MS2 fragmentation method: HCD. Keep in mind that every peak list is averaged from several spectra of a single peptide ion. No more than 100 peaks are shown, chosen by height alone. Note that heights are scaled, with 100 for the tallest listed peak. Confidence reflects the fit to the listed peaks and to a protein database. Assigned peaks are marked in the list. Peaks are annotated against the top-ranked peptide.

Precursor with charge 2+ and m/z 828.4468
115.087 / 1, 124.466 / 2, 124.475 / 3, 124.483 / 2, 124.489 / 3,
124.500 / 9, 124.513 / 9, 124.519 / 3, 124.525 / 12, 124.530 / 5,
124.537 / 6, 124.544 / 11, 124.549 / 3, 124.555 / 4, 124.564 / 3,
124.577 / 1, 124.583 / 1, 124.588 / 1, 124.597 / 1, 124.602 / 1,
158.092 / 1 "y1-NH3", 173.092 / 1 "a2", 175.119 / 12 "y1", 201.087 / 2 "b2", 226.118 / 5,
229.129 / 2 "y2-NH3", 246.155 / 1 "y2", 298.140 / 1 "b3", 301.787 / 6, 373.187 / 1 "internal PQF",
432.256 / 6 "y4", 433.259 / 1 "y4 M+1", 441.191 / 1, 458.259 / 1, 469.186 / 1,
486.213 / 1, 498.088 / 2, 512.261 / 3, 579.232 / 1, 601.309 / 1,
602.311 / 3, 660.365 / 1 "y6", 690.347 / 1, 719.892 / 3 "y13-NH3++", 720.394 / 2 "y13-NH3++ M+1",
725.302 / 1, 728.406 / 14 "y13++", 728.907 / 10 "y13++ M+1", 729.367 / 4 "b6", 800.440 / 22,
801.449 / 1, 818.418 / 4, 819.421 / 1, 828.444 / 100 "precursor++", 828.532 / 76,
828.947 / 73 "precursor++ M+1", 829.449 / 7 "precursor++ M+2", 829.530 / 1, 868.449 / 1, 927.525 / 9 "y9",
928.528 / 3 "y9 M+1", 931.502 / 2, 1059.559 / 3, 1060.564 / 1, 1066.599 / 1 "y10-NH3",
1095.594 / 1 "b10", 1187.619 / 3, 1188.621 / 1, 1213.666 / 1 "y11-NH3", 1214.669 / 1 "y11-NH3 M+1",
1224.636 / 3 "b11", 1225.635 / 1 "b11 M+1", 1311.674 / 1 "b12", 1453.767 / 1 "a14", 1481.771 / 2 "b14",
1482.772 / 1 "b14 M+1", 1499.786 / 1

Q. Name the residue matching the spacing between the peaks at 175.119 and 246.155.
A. For a gap of 71.036, the match is alanine (A), with residue mass 71.037.

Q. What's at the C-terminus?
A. Arginine (R)

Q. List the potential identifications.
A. AEPQFRPAVVESVAR
Confidence: 99%
Other possibilities: none in contention